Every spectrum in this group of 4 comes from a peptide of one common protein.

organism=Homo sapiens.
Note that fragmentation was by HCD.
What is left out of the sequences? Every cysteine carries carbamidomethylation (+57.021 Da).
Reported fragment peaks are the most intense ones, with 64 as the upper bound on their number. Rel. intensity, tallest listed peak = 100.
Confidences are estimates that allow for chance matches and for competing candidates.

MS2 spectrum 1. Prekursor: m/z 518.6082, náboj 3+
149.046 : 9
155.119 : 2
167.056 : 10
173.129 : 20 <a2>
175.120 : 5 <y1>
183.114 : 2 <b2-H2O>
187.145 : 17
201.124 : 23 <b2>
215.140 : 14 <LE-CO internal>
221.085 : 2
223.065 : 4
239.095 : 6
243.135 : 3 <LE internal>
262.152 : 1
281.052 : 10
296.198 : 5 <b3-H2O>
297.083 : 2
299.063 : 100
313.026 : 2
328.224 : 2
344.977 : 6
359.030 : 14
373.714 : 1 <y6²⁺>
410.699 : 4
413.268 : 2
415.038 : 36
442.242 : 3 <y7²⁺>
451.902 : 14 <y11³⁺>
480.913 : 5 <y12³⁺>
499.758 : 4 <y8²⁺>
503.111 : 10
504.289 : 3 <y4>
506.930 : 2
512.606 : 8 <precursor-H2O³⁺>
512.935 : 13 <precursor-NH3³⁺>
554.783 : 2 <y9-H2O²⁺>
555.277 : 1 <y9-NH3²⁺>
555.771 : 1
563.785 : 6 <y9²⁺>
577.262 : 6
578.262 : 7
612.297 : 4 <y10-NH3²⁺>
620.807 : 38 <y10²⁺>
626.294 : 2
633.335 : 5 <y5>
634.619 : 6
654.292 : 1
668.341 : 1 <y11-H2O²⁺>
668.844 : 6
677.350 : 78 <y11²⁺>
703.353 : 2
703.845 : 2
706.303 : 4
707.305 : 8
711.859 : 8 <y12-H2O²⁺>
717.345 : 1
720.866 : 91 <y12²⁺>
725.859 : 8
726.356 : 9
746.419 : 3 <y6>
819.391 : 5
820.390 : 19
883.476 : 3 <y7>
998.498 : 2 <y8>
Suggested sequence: LSLNQDHLENSKR
Certainty: 99%
Alternatives: nothing close

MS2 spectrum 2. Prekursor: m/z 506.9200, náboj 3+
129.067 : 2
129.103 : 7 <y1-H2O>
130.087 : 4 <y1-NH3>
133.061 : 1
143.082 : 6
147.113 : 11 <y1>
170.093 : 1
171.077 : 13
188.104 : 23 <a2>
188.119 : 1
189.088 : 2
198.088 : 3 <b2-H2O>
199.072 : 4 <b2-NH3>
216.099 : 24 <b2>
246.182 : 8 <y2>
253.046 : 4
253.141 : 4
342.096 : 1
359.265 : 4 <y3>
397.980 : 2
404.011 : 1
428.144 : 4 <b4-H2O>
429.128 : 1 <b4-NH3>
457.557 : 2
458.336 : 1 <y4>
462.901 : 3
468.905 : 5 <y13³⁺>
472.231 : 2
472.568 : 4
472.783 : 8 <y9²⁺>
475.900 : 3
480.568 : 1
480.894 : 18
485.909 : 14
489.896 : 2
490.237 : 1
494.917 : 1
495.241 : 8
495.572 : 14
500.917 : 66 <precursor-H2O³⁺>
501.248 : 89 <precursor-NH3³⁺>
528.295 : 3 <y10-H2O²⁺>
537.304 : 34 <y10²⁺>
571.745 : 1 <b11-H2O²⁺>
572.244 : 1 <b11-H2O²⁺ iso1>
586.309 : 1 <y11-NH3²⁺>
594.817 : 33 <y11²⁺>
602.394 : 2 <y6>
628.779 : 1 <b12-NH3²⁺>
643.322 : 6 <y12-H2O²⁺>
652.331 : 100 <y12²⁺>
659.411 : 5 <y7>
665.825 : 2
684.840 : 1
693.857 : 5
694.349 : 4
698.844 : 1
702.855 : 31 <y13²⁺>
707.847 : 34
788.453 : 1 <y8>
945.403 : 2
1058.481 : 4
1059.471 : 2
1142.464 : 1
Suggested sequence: NTDDEREGGSVLVK
Certainty: 99%
Alternatives: nothing close

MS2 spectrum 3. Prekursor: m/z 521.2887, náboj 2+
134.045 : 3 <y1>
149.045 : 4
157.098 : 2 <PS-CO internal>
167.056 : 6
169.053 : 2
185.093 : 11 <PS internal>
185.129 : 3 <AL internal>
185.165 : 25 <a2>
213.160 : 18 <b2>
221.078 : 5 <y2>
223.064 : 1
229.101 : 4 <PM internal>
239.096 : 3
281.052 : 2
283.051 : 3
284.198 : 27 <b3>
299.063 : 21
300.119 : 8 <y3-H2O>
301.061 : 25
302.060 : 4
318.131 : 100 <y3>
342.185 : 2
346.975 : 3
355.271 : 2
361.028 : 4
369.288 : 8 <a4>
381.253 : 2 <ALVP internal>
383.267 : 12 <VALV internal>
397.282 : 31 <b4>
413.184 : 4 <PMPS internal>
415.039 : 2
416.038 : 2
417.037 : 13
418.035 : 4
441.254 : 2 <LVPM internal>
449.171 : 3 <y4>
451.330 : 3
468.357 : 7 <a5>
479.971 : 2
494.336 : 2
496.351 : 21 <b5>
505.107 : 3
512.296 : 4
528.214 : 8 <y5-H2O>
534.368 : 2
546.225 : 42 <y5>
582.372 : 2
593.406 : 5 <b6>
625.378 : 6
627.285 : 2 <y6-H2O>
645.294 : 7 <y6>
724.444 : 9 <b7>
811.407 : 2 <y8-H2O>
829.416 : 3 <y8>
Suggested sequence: LVALVPMPSD
Certainty: 99%
Alternatives: nothing close

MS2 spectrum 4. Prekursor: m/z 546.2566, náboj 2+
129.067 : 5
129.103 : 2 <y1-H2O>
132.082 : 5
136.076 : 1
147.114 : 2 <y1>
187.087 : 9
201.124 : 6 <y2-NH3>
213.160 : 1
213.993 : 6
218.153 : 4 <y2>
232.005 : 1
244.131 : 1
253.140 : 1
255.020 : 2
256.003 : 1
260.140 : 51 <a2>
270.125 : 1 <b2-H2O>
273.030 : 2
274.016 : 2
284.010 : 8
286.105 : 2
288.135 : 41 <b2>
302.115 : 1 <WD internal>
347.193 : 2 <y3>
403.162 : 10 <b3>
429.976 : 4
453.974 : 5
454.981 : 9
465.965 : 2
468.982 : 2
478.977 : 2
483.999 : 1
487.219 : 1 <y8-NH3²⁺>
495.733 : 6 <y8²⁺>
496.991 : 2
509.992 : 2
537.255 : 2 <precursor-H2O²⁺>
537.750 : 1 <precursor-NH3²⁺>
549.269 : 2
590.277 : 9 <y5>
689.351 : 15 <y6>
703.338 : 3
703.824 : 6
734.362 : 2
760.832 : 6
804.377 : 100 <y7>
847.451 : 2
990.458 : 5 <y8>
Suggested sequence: TWDVNEEAK
Certainty: 99%
Alternatives: nothing close

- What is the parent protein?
  Grainyhead-like protein 2 homolog (GRHL2, Q6ISB3).

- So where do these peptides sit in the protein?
  LVALVPMPSD (11-20), LSLNQDHLENSKR (124-136), TWDVNEEAK (358-366), NTDDEREGGSVLVK (499-512).

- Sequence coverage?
  7% of the sequence (46 out of 625 residues).